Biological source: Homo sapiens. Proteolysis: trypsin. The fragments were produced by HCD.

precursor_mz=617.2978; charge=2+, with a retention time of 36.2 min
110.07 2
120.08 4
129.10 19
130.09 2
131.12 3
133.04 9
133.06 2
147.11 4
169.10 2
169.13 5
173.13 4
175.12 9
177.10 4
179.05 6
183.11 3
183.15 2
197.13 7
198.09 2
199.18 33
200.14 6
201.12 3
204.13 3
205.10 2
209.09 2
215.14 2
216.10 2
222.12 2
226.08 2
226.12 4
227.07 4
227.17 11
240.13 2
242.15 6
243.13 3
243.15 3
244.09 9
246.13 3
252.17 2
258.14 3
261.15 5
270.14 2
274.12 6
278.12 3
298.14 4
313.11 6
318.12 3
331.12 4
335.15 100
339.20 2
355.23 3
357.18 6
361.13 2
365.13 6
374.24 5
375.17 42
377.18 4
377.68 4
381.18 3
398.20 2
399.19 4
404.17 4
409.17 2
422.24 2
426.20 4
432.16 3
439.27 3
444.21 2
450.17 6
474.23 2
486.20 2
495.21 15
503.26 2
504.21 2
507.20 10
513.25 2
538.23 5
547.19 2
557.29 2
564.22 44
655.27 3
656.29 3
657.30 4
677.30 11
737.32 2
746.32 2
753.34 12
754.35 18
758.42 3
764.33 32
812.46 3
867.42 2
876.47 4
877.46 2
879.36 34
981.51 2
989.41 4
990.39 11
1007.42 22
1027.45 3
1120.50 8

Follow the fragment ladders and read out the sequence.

Given a precursor m/z of 617.2978 and a charge of 2+, the neutral mass equals 1232.581 Da.

y ladder (C-terminus first), start = water + proton (19.018):
y1 175.12: +156.10 = R
y2 335.15: +160.03 = C(+57.02)
y3 450.17: +115.02 = maybe D
y4 507.20: +57.03 = G
y5 564.22: +57.02 = G
y6 677.30: +113.08 = L/I
y7 764.33: +87.03 = S
y8 879.36: +115.03 = D
y9 1007.42: +128.06 = Q
y10 1120.50: +113.08 = L/I
Difference between MH+ and the last y ion: 113.09 = L/I

b series from the N-terminal end, starting value H+ (1.007):
b2 227.17: +226.16 = maybe L/I + L/I
b3 355.23: +128.06 = Q
b5 557.29: +202.06 = a gap that may be A + M, or D + S (this step gives no order)

Result: LLQDSLGG[115.02 Da]C(cam)R, incomplete where a mass is shown. Mass does not tell L from I, so L stands for either.

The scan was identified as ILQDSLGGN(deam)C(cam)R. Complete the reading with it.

N(deam) accounts for the 115.02 gap (calc. 115.027).
Its calculated mass is 1232.582 Da, and the precursor gives 1232.581.

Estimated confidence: almost certain, 99%
Fragment assignments: 175.12 [y1], 335.15 [y2], 450.17 [y3], 507.20 [y4], 564.22 [y5], 677.30 [y6], 764.33 [y7], 879.36 [y8], 1007.42 [y9], 504.21 [y9^2], 1120.50 [y10], 227.17 [b2], 355.23 [b3], 557.29 [b5], 318.12 [y2-17], 432.16 [y3-18], 547.19 [y5-17], 746.32 [y7-18], 989.41 [y9-18], 990.39 [y9-17], 495.21 [y9-18^2], 199.18 [a2], 173.13 [internal-SL-28], 183.11 [internal-SL-18], 201.12 [internal-SL], 216.10 [internal-QD-28], 240.13 [internal-SLG-18], 242.15 [internal-LQ], 244.09 [internal-QD], 258.14 [internal-SLG], 313.11 [internal-QDS-18], 331.12 [internal-QDS], 357.18 [internal-LQD], 444.21 [internal-LQDS], 133.04 [imm. C(cam)]